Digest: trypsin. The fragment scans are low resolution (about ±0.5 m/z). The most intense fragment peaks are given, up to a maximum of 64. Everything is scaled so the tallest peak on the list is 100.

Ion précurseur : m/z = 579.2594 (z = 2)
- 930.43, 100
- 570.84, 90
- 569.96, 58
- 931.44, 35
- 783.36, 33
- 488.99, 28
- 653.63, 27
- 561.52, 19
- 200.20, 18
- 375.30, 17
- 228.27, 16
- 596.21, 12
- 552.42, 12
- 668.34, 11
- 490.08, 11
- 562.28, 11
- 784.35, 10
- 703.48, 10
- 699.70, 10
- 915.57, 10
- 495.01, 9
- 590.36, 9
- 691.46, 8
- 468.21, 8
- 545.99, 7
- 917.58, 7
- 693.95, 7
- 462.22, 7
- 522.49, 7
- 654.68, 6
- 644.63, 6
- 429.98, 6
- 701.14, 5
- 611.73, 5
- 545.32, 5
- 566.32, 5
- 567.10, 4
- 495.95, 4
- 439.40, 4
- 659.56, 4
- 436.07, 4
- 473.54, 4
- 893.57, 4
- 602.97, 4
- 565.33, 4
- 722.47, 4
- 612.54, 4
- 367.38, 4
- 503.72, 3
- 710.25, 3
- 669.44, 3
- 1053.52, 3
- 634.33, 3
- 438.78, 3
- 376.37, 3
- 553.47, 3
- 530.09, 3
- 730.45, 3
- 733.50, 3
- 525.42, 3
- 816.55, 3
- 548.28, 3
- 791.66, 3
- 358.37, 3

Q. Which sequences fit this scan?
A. NLFDGDEYGK, firm, 99%

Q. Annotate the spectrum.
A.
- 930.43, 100 y_8
- 570.84, 90 n/a
- 569.96, 58 parent-H2O^2
- 931.44, 35 y_8+i
- 783.36, 33 y_7
- 488.99, 28 n/a
- 653.63, 27 n/a
- 561.52, 19 n/a
- 200.20, 18 a_2
- 375.30, 17 b_3
- 228.27, 16 b_2
- 596.21, 12 n/a
- 552.42, 12 n/a
- 668.34, 11 y_6
- 490.08, 11 n/a
- 562.28, 11 n/a
- 784.35, 10 y_7+i
- 703.48, 10 n/a
- 699.70, 10 n/a
- 915.57, 10 n/a
- 495.01, 9 n/a
- 590.36, 9 n/a
- 691.46, 8 n/a
- 468.21, 8 n/a
- 545.99, 7 n/a
- 917.58, 7 n/a
- 693.95, 7 n/a
- 462.22, 7 a_4
- 522.49, 7 n/a
- 654.68, 6 n/a
- 644.63, 6 n/a
- 429.98, 6 n/a
- 701.14, 5 n/a
- 611.73, 5 n/a
- 545.32, 5 n/a
- 566.32, 5 n/a
- 567.10, 4 n/a
- 495.95, 4 n/a
- 439.40, 4 n/a
- 659.56, 4 n/a
- 436.07, 4 n/a
- 473.54, 4 n/a
- 893.57, 4 n/a
- 602.97, 4 n/a
- 565.33, 4 n/a
- 722.47, 4 n/a
- 612.54, 4 n/a
- 367.38, 4 y_3
- 503.72, 3 n/a
- 710.25, 3 n/a
- 669.44, 3 y_6+i
- 1053.52, 3 n/a
- 634.33, 3 a_6
- 438.78, 3 n/a
- 376.37, 3 b_3+i
- 553.47, 3 n/a
- 530.09, 3 n/a
- 730.45, 3 n/a
- 733.50, 3 n/a
- 525.42, 3 n/a
- 816.55, 3 n/a
- 548.28, 3 n/a
- 791.66, 3 n/a
- 358.37, 3 b_3-NH3

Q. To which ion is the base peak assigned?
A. The signal at m/z 930.43 is annotated y_8: the last 8 residues (FDGDEYGK), charge 1+.

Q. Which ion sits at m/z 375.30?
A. m/z: 375.30 | Ion: b_3 | Description: the first 3 residues (NLF), charge 1+

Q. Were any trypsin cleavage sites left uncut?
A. Count: 0.

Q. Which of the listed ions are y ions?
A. y3, y6, y7 and y8.